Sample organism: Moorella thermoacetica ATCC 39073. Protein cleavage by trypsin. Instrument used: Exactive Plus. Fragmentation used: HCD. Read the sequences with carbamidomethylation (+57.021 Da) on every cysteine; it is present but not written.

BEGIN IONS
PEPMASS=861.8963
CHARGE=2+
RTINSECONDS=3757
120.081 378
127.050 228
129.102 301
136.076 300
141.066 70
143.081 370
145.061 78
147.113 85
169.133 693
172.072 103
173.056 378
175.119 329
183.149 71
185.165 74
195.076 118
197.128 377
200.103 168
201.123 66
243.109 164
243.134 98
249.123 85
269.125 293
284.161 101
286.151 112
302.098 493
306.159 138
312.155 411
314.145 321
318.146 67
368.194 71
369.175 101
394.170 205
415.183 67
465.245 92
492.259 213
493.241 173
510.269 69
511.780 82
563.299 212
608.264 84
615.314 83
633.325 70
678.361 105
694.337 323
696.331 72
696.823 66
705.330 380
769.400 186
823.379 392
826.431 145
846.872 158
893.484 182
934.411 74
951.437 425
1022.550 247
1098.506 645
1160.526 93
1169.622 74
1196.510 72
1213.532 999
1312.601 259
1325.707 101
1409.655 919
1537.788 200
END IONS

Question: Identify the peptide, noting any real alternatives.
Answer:
#1 AAGNPVDFQEMASVMR, 90%

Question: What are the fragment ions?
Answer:
1213.532  y10
1409.655  y12
169.133  internal PV-28
1098.506  y9
951.437  y8
312.155  internal PVD
823.379  y7
705.330  y12^2
120.081  imm(F)
197.128  internal PV
143.081  b2
175.119  y1
694.337  y6
314.145  b4
269.125  internal GNP
1312.601  y11
492.259  y4
563.299  y5
394.170  b5-17
493.241  b6-17
200.103  b3
243.109  internal AGN
306.159  y2
286.151  a4
172.072  internal GN
608.264  b7-17
934.411  y8-17
1196.510  y10-17
696.331  y12-18^2
368.194  internal GNPV
510.269  b6
318.146  internal SVM
696.823  y12-17^2

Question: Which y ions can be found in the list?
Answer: y1, y2, y4, y5, y6, y7, y8, y9, y10, y11 and y12.

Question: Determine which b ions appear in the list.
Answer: b2, b3, b4 and b6.